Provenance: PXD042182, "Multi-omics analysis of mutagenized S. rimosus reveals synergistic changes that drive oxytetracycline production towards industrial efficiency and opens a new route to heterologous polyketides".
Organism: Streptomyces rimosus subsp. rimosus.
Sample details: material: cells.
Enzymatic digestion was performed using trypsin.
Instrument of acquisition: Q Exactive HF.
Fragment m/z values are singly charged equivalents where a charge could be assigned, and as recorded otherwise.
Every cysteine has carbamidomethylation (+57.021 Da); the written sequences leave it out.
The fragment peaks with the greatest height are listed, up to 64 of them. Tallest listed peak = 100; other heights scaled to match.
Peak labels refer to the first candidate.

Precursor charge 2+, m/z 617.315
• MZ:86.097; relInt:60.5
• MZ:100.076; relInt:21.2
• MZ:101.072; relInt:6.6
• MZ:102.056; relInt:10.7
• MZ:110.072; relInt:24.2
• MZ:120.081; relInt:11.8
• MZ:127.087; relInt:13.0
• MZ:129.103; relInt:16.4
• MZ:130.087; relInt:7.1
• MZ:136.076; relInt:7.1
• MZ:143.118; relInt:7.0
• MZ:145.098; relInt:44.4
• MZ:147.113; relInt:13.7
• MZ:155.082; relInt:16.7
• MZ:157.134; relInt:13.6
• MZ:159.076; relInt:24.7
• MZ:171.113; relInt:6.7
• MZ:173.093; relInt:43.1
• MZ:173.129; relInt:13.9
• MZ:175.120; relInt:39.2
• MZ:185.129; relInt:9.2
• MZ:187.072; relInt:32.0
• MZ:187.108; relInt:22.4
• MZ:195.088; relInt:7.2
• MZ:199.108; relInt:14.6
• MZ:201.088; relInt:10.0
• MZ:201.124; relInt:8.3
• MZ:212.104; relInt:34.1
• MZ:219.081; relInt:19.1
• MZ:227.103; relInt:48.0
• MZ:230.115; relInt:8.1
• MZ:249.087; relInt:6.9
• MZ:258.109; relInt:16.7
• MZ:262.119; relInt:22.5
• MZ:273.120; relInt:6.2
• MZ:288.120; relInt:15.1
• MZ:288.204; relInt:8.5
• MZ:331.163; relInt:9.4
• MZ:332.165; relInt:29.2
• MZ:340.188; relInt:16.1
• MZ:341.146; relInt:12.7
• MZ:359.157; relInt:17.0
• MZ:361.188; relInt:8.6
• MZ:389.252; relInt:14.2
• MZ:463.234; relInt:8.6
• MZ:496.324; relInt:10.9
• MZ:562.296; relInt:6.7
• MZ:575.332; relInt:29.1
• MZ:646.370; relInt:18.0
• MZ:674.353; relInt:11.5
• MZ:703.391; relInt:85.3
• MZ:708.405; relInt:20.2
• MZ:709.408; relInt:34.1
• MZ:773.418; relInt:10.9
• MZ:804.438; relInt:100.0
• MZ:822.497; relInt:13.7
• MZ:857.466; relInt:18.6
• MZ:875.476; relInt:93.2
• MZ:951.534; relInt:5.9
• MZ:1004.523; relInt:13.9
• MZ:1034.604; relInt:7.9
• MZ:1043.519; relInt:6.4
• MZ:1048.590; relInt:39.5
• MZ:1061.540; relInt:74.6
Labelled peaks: 175.120 (y1), 288.204 (y2), 389.252 (y3), 575.332 (y4), 646.370 (y5), 703.391 (y6), 804.438 (y7), 875.476 (y8), 1004.523 (y9), 1061.540 (y10), 173.093 (b2), 230.115 (b3), 359.157 (b4), 857.466 (y8-H2O), 155.082 (b2-H2O), 212.104 (b3-H2O), 341.146 (b4-H2O), 145.098 (a2), 331.163 (a4), 159.076 (int(TG)), 187.072 (int(GE)), 201.088 (int(EA)), 258.109 (int(GEA)), 288.120 (int(TGE)), 86.097 (immonium L/I), 102.056 (immonium E)
Top hit: ATGEATGAWTIR [very high, 99%]
Modified residues: none
Explained intensity: 60%
Species: Streptomyces rimosus
Observed mass: 1232.615 Da
Stretches of unproven order: A1-T2